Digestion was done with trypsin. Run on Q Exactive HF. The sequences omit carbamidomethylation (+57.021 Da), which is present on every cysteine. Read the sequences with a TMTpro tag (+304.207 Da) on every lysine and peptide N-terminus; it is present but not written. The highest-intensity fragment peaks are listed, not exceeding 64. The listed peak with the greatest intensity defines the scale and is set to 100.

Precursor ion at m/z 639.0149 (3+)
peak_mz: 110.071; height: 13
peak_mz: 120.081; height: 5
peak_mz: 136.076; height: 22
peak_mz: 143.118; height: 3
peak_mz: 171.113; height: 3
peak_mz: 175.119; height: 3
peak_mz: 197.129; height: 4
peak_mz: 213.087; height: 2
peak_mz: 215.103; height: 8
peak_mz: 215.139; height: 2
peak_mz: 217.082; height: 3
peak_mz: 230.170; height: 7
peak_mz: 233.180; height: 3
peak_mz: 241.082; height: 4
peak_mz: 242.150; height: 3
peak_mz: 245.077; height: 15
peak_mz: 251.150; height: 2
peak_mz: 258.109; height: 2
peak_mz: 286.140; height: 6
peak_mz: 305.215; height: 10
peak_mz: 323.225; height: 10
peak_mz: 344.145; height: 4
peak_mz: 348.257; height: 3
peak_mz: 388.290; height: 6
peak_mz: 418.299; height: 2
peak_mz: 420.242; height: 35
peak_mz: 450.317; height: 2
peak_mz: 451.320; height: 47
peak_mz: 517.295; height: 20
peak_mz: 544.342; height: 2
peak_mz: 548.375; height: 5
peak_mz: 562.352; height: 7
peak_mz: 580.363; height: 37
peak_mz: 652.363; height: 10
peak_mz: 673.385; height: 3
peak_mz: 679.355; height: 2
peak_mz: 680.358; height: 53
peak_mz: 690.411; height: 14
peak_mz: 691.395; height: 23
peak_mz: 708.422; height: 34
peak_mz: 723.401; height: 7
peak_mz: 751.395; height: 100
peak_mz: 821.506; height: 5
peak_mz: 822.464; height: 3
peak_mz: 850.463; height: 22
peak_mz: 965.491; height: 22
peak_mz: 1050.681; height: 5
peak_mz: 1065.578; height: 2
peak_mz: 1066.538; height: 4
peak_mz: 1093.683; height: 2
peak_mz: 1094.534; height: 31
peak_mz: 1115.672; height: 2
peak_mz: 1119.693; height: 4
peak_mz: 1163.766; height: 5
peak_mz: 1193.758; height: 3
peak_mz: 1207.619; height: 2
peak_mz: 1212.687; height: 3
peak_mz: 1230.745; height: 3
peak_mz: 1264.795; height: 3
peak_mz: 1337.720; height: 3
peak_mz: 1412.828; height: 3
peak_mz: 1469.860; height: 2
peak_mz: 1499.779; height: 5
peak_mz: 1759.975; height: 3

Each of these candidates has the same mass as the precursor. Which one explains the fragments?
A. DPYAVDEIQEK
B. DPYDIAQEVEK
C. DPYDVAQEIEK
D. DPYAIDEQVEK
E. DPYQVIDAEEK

Option A.

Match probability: 0.99
What each peak is: imm(Y) (136.076), int. AV-CO (143.118), int. AV (171.113), int. VD (215.103), int. DE-CO (217.082), int. IQ (242.150), int. DE (245.077), int. QE (258.109), int. AVD (286.140), cleaved tag (305.215), int. VDE (344.145), b_1 (420.242), y_1 (451.320), b_2 (517.295), y_2-H2O (562.352), y_2 (580.363), a_3 (652.363), b_3 (680.358), y_3-H2O (690.411), y_3-NH3 (691.395), y_3 (708.422), a_4 (723.401), b_4 (751.395), y_4 (821.506), a_5 (822.464), b_5 (850.463), b_6 (965.491), y_6 (1065.578), a_7 (1066.538), b_7 (1094.534), b_8 (1207.619)